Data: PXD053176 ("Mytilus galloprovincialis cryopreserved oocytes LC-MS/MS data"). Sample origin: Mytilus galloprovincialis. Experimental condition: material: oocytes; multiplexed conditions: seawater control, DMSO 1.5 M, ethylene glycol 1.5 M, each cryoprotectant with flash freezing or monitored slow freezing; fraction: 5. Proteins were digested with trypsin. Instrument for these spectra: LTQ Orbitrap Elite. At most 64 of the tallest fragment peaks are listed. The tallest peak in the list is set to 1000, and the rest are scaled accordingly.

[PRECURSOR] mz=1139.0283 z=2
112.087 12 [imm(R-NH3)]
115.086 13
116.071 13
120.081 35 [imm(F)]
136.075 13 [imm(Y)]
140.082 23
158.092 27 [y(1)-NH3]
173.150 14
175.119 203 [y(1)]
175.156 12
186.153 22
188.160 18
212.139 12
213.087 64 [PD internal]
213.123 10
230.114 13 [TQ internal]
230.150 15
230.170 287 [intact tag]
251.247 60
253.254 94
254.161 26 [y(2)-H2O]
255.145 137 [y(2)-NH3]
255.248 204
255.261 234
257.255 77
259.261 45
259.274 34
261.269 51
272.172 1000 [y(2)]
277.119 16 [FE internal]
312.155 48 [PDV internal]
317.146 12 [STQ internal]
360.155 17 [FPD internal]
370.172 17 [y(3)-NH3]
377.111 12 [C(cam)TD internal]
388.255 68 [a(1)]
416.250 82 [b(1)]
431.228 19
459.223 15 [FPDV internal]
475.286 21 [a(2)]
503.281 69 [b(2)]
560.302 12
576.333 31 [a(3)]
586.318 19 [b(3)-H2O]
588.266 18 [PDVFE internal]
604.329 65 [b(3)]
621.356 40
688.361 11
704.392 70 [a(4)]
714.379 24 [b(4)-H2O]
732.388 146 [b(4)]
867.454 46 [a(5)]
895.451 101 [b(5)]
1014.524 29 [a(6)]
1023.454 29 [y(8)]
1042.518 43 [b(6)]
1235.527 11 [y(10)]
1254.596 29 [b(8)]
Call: (tmt)-WSTQYFPDVFEC(cam)TDPR (confidence 99%)
Mods: a TMT 6/10/11-plex tag on the N-terminus and carbamidomethylation on C12; Formula: C101[13C]4H146N23[15N]O31S; Theoretical neutral mass: 2276.0411 Da; Error: +0.4 ppm; Share of listed intensity explained: 73%; Cleavages seen: 9 of 15; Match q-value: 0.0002; Residues the ladder does not order: P7-D8, V9-D14